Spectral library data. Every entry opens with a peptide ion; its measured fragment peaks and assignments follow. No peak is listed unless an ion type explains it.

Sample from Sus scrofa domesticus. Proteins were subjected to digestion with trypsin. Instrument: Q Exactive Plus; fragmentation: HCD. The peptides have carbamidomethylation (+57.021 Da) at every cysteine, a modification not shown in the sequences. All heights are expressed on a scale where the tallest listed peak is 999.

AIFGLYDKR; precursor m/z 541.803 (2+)
120.081 / 481 immonium F; 136.076 / 27 immonium Y; 157.134 / 999 a2; 175.119 / 179 y1; 177.102 / 40 int. FG-CO;
185.128 / 345 b2; 205.097 / 70 int. FG; 233.165 / 37 int. IF-CO; 261.160 / 19 int. IF; 286.187 / 30 y2-NH3;
303.214 / 670 y2; 318.181 / 61 int. IFG; 332.197 / 20 b3; 347.697 / 111 y5²⁺; 361.224 / 15 a4;
376.208 / 139 y6²⁺; 389.218 / 62 b4; 392.183 / 19 int. LYD; 418.240 / 53 y3; 449.742 / 422 y7²⁺;
506.284 / 39 y8²⁺; 564.275 / 17 y4-NH3; 581.304 / 256 y4; 694.389 / 134 y5; 751.409 / 613 y6;
881.449 / 25 y7-NH3; 898.477 / 993 y7
Confidence in the match: 0.99

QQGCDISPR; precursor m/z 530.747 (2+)
101.071 / 215 a1; 175.119 / 183 y1; 239.114 / 175 b2-H2O; 240.097 / 453 b2-NH3; 255.145 / 96 y2-NH3;
257.125 / 126 b2; 272.172 / 316 y2; 297.119 / 250 b3-NH3; 314.145 / 100 b3; 333.085 / 83 int. GCD;
359.204 / 780 y3; 457.149 / 94 b4-NH3; 472.287 / 539 y4; 521.740 / 950 p-H2O²⁺; 571.195 / 112 b5-H2O;
572.173 / 78 b5-NH3; 587.316 / 334 y5; 747.340 / 75 y6; 804.366 / 999 y7
Confidence in the match: 0.99

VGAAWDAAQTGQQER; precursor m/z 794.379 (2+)
157.097 / 174 b2; 159.091 / 280 immonium W; 175.118 / 282 y1; 200.103 / 225 int. AQ; 228.133 / 472 b3;
258.107 / 186 int. QE; 617.298 / 207 y5; 718.344 / 516 y6; 846.402 / 510 y7; 917.438 / 454 y8;
988.473 / 537 y9; 1103.509 / 999 y10; 1289.574 / 481 y11
Confidence in the match: 0.99

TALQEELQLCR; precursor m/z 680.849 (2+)
145.097 / 251 a2; 173.092 / 735 b2; 175.119 / 174 y1; 242.149 / 511 int. LQ; 286.175 / 194 b3;
448.232 / 223 y3; 529.258 / 200 y8-H2O²⁺; 576.291 / 521 y4; 689.371 / 451 y5; 818.412 / 324 y6;
947.460 / 999 y7; 1075.513 / 594 y8
Confidence in the match: 0.99

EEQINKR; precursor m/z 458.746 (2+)
101.071 / 273 immonium Q; 102.055 / 137 a1; 112.087 / 32 immonium R-NH3; 175.119 / 350 y1; 231.097 / 246 a2;
240.098 / 52 int. EQ-H2O; 241.082 / 286 b2-H2O; 258.108 / 73 int. EQ; 259.092 / 82 b2; 286.187 / 34 y2-NH3;
303.213 / 143 y2; 321.189 / 309 y5-NH3²⁺; 329.703 / 139 y5²⁺; 369.140 / 393 b3-H2O; 385.219 / 166 y6-H2O²⁺;
387.151 / 50 b3; 394.224 / 140 y6²⁺; 400.231 / 94 y3-NH3; 417.257 / 470 y3; 449.740 / 999 p-H2O²⁺;
513.315 / 62 y4-NH3; 530.340 / 541 y4; 641.372 / 130 y5-NH3; 658.399 / 495 y5; 787.438 / 51 y6
Confidence in the match: 0.99

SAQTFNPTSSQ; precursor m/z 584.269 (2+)
101.071 / 403 immonium Q; 120.081 / 120 immonium F; 130.050 / 488 y1-NH3; 131.081 / 301 a2; 147.076 / 999 y1;
159.076 / 274 b2; 199.108 / 109 int. PT; 212.103 / 266 int. NP; 216.098 / 99 y2-H2O; 217.082 / 180 y2-NH3;
230.113 / 121 int. QT; 234.108 / 641 y2; 268.129 / 197 int. PTS-H2O; 286.139 / 95 int. PTS; 287.134 / 181 b3;
321.140 / 198 y3; 370.172 / 244 b4-H2O; 388.182 / 143 b4; 501.229 / 119 y5-H2O; 517.240 / 146 b5-H2O;
519.240 / 926 y5; 631.284 / 90 b6-H2O; 633.283 / 139 y6; 649.291 / 95 b6
Confidence in the match: 0.99